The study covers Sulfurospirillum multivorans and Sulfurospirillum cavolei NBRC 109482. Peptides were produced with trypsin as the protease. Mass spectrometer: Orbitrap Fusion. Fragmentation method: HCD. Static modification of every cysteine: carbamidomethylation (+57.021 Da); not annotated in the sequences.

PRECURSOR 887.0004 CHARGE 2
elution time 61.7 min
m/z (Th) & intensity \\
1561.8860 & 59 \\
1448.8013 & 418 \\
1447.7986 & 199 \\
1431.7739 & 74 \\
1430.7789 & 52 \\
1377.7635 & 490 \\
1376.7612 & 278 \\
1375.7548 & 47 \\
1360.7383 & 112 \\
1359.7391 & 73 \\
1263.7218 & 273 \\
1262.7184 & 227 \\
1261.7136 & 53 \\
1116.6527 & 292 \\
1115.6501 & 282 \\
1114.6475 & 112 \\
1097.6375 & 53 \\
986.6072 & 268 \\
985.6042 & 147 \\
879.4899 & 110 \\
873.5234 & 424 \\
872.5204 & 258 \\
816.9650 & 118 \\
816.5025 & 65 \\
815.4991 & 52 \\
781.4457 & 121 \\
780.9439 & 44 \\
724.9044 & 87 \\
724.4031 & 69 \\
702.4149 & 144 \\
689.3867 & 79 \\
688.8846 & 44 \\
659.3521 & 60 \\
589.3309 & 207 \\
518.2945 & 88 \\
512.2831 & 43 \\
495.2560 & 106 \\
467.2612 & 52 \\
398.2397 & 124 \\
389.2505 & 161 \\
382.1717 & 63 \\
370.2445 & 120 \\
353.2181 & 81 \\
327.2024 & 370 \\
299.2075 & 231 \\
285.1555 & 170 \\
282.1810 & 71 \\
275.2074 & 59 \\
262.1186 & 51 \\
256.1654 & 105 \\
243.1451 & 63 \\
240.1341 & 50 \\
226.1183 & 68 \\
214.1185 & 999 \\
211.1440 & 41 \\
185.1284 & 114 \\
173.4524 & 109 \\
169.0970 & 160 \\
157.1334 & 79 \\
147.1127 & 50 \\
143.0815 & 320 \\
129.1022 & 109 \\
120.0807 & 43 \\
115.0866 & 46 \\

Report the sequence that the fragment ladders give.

Precursor record: m/z 887.0004 | charge 2+ | neutral mass 1771.986 Da.

The y series is read from the C-terminus and starts from water plus a proton (19.018):
y1 147.1127: +128.0949 = K
y2 275.2074: +128.0947 = K
y3 389.2505: +114.0431 = N
y4 518.2945: +129.0440 = E
y5 589.3309: +71.0364 = A
y6 702.4149: +113.0840 = L/I
y7 815.4991: +113.0842 = L/I
y8 872.5204: +57.0213 = G
y9 985.6042: +113.0838 = L/I
y10 1114.6475: +129.0433 = E
y11 1261.7136: +147.0661 = F
y12 1375.7548: +114.0412 = N
Interval from the last y ion to the full peptide (MH+): 397.24 = a gap of unknown composition

Here is the b series, read from the N-terminus and starting from a proton (1.007):
b2 143.0815: +142.0742 = possibly A + A
b3 214.1185: +71.0370 = A
b4 327.2024: +113.0839 = L/I
b5 398.2397: +71.0373 = A
b6 512.2831: +114.0434 = N
b7 659.3521: +147.0690 = F

Reading, N- to C-terminus: (142.0742 Da)ALANFELGLLAENKK (unresolved stretches are given as masses). Each L may be isoleucine.

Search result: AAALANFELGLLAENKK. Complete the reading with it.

AA weighs 142.074, for the gap of 142.0742.
Peptide mass: 1771.983 Da (calculated).

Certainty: 99%
Explained peaks: {"a2+": 115.0866, "imm F": 120.0807, "y1-H2O+": 129.1022, "b2+": 143.0815, "y1+": 147.1127, "b3+": 214.1185, "internal AAL": 256.1654, "y2+": 275.2074, "a4+": 299.2075, "b4+": 327.2024, "a5+": 370.2445, "y3+": 389.2505, "b5+": 398.2397, "b6-NH3+": 495.2560, "b6+": 512.2831, "y4+": 518.2945, "y5+": 589.3309, "b7+": 659.3521, "y6+": 702.4149, "y7+": 815.4991, "y8+": 872.5204, "y9+": 985.6042, "y10+": 1114.6475, "y11+": 1261.7136, "y12+": 1375.7548}